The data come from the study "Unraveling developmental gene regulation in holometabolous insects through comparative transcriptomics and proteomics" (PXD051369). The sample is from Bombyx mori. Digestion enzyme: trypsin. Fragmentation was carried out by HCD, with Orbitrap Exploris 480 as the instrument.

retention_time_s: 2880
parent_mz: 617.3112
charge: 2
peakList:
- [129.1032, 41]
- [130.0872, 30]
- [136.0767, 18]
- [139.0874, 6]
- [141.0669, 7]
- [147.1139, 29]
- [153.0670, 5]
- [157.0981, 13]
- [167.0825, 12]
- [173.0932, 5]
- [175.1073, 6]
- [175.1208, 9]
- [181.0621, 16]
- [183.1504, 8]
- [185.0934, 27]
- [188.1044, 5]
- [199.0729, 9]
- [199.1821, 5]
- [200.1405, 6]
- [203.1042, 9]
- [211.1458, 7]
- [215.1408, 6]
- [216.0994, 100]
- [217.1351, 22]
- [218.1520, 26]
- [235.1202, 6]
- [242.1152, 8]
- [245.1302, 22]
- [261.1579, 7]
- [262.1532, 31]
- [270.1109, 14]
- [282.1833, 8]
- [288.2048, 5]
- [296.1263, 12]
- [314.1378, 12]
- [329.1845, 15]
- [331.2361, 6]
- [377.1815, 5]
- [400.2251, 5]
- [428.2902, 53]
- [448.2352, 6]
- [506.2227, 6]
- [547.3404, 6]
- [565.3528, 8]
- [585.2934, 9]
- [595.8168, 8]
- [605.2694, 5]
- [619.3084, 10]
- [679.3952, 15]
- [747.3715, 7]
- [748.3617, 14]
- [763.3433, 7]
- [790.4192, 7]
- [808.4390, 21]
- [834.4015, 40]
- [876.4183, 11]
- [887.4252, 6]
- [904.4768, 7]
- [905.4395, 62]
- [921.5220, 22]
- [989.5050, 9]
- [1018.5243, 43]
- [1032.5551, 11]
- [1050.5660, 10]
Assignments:
m/z 175.1208: y1
m/z 188.1044: a2
m/z 199.0729: b2-17
m/z 216.0994: b2
m/z 262.1532: y2
m/z 329.1845: b3
m/z 377.1815: y3
m/z 400.2251: b4
m/z 506.2227: y4
m/z 619.3084: y5
m/z 747.3715: y6
m/z 834.4015: y7
m/z 887.4252: y8-18
m/z 905.4395: y8
m/z 1018.5243: y9
Match: SQIASQLEDSR (prob. 99%)
Modifications: none | Molecular formula: C49H84N16O21 | Calculated mass: 1232.5997 Da | Share of listed intensity explained: 36% | Backbone bonds with an ion: 9 of 10 | Source protein: Paramyosin (100174848, B3VTP0) | Position in protein: 231-241 | Species: Bombyx mori | Order not fixed by the main ion series: S1-Q2